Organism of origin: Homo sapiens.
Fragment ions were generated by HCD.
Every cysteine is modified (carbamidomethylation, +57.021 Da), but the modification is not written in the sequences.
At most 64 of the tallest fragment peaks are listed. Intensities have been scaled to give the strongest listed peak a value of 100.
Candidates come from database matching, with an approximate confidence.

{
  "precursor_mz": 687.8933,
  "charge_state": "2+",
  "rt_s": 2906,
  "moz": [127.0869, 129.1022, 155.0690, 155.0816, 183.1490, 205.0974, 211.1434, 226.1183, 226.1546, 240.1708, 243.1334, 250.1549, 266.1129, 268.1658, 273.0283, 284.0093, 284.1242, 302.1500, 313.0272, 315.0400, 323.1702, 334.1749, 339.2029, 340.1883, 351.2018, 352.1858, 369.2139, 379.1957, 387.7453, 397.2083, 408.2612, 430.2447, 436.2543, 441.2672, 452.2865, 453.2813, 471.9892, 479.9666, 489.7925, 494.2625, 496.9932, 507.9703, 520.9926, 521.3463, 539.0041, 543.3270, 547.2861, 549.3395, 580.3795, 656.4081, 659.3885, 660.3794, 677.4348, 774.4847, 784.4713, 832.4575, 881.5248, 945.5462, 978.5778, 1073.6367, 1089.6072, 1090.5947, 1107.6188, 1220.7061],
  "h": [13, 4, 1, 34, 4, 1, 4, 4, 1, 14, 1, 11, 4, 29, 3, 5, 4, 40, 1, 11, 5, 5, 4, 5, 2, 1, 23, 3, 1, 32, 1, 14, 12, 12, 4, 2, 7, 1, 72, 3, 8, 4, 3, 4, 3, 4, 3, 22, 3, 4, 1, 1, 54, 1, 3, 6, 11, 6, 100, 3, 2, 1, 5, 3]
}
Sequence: GPLEPPQIIKPW (0.99)
Modified residues: none; Share of listed intensity explained: 87%; Bond coverage: 11 of 11; Order not fixed by the main ion series: none
Annotated peaks: 978.5778: y8 | 489.7925: y8++ | 677.4348: PPQIIK internal | 302.1500: y2 | 155.0816: b2 | 397.2083: b4 | 268.1658: b3 | 369.2139: a4 | 549.3395: PPQII internal | 430.2447: y3 | 240.1708: a3 | 127.0869: a2 | 436.2543: PPQI internal | 441.2672: y7++ | 250.1549: b3-H2O | 881.5248: y7 | 945.5462: b9 | 832.4575: b8 | 1107.6188: y9 | 340.1883: PLE internal | 323.1702: PPQ internal | 339.2029: PQI internal | 452.2865: PQII internal | 211.1434: PL internal | 226.1183: PQ internal | 543.3270: y4 | 183.1490: PL-CO internal | 656.4081: y5 | 1220.7061: y10 | 379.1957: b4-H2O | 784.4713: y6 | 1073.6367: b10 | 580.3795: PQIIK internal | 494.2625: b5 | 1089.6072: y9-H2O | 226.1546: KP internal | 243.1334: LE internal | 205.0974: y1 | 1090.5947: y9-NH3 | 659.3885: y11++